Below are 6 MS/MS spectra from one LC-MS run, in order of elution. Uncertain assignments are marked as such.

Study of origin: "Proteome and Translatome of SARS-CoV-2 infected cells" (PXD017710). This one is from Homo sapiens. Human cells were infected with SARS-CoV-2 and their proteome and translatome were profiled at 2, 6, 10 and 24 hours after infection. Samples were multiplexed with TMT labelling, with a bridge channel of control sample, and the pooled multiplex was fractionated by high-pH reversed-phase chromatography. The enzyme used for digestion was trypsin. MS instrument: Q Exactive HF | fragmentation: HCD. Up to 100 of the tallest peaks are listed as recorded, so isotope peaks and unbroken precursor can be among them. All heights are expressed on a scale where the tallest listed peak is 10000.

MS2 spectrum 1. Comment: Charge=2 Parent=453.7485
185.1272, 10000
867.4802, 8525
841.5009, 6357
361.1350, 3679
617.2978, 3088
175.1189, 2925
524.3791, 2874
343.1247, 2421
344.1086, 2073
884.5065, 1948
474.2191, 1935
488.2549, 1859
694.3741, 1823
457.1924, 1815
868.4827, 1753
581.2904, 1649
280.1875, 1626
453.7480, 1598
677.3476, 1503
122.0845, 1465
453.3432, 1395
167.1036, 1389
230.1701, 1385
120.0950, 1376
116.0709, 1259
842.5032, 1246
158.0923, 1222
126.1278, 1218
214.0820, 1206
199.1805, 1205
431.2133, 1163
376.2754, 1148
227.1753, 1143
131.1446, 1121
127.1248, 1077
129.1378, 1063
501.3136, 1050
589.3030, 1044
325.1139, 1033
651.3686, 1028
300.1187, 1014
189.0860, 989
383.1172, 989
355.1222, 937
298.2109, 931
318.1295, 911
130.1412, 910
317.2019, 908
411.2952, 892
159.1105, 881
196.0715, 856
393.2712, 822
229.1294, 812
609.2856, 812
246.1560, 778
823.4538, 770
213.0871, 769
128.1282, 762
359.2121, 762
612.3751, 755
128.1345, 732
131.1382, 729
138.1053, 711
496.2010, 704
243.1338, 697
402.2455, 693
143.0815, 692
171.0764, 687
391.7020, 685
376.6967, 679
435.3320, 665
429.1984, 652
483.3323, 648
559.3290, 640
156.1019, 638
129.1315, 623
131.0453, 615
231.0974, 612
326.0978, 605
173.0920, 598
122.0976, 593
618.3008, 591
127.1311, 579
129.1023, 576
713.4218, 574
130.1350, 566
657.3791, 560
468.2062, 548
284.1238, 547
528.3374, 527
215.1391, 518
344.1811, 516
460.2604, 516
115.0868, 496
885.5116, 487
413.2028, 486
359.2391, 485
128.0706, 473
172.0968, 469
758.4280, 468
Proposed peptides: unknown

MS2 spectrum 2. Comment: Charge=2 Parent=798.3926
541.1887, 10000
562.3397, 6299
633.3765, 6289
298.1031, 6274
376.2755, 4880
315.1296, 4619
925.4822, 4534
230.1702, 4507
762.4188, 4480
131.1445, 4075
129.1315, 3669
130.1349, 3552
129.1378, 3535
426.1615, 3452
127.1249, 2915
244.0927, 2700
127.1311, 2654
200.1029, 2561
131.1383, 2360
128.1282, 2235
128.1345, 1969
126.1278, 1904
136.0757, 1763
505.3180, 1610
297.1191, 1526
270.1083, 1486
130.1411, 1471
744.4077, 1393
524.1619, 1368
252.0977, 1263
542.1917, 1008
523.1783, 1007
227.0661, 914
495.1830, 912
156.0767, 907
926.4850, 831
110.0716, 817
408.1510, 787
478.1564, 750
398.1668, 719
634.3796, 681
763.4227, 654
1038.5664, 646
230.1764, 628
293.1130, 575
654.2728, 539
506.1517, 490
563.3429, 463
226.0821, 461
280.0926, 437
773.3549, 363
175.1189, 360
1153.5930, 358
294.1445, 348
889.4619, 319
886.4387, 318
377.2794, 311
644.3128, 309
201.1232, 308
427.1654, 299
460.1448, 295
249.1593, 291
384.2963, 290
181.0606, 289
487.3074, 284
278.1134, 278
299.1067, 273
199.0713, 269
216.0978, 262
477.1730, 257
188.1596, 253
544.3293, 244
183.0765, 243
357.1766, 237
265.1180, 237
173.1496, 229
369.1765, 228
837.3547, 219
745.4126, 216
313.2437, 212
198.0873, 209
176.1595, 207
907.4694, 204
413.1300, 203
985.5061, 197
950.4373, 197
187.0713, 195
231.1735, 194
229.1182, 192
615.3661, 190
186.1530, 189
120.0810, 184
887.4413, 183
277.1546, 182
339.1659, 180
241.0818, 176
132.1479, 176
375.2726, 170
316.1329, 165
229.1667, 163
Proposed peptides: unassigned

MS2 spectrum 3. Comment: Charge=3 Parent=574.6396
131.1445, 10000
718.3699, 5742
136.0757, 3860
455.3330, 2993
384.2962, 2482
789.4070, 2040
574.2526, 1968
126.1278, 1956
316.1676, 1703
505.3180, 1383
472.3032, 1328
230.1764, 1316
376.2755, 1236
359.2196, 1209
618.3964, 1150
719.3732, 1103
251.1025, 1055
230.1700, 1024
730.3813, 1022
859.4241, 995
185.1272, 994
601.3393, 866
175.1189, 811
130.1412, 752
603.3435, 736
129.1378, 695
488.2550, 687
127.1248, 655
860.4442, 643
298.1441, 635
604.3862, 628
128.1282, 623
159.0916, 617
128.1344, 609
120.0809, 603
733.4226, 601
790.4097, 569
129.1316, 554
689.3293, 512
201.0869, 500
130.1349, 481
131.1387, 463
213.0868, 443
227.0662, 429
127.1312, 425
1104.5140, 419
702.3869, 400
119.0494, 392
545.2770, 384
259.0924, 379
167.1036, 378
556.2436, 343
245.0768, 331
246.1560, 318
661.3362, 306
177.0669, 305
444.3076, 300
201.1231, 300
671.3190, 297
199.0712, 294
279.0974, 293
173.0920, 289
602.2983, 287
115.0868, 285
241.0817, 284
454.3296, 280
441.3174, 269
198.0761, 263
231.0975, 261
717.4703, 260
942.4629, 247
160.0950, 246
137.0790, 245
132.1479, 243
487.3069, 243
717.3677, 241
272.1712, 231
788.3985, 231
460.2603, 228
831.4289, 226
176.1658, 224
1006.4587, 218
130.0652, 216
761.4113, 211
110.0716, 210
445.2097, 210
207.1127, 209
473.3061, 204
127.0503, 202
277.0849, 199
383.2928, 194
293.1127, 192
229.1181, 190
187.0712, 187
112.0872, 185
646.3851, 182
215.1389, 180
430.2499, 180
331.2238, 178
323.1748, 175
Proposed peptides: unassigned
Part of the spectrum fits: [+229.1629]-EELEEM[+15.9949]LVEK[+229.1629] (3+, m/z 574.98): y1 376.28, b2 488.26, y2 505.32, b3 601.34, y3 604.39, y4 717.47, b4 730.38, b5 859.42, b6 1006.46

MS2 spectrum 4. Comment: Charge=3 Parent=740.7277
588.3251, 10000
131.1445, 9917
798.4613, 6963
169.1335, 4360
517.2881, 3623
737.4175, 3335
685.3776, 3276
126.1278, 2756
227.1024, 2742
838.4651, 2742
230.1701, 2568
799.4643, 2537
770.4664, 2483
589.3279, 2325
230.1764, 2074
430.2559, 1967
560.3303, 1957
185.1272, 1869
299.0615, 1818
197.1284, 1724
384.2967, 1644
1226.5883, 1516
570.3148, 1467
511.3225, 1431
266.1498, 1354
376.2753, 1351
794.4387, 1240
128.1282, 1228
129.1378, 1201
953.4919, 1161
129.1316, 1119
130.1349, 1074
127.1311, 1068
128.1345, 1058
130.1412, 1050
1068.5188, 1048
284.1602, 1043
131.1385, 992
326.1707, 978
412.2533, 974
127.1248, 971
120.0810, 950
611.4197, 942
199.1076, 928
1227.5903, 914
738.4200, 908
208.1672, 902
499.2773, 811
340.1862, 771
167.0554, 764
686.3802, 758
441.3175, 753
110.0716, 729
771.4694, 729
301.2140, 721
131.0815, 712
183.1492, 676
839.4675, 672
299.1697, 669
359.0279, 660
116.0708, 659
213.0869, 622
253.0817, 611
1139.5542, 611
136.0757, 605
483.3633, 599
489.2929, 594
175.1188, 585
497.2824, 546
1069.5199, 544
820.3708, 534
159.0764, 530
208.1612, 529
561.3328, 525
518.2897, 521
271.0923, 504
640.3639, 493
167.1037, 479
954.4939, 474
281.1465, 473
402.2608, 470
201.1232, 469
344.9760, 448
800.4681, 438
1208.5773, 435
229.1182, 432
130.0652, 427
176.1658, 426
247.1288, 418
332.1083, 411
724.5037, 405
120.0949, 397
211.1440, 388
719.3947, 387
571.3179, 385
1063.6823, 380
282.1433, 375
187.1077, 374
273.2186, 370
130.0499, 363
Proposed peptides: unidentified

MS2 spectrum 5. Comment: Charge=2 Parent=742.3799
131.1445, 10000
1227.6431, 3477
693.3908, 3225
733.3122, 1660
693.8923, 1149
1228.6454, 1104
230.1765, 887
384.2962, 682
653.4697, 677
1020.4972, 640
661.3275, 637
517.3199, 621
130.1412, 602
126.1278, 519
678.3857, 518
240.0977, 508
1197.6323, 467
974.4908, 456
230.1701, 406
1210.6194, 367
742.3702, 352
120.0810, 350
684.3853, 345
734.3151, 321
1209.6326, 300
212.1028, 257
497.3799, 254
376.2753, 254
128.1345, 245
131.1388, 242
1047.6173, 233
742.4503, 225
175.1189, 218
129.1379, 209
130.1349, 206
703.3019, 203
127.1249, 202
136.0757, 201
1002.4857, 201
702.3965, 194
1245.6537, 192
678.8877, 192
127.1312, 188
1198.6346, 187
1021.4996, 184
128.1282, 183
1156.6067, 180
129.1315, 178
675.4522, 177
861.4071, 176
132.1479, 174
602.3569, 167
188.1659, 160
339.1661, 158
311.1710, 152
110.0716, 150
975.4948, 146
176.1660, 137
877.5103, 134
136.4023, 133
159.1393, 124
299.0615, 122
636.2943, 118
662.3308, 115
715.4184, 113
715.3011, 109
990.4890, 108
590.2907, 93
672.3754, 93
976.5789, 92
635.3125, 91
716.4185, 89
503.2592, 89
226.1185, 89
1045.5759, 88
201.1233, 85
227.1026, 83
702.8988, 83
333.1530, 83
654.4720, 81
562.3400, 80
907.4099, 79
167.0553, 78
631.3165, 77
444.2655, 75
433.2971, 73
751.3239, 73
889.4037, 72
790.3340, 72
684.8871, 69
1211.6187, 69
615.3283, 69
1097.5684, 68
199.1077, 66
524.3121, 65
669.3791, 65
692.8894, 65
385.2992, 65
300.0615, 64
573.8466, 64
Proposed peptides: no reliable match

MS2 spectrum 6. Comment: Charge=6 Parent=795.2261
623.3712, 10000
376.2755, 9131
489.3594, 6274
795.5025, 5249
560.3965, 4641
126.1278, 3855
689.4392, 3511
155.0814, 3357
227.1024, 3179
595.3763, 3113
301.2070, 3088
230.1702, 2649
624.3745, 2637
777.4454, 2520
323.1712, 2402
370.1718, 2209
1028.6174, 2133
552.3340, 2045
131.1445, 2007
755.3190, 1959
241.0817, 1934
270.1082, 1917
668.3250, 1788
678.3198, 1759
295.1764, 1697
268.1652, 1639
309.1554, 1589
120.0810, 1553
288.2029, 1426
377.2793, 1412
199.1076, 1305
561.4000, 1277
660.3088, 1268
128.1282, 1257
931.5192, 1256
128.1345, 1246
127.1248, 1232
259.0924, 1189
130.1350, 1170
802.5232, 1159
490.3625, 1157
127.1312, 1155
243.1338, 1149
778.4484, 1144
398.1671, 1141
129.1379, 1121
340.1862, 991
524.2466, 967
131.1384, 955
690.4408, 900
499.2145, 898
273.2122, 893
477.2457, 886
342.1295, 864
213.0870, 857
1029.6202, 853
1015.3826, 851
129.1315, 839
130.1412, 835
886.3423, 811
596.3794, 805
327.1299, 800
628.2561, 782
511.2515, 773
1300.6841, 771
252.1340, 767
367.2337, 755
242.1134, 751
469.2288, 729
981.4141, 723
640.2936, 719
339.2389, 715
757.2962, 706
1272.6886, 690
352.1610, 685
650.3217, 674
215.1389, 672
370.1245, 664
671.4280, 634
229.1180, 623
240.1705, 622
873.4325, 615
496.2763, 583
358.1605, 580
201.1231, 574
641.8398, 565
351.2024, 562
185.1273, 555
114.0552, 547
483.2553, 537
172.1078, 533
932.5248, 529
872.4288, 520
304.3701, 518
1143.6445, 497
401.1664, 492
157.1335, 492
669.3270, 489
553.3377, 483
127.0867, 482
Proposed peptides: no peptide assigned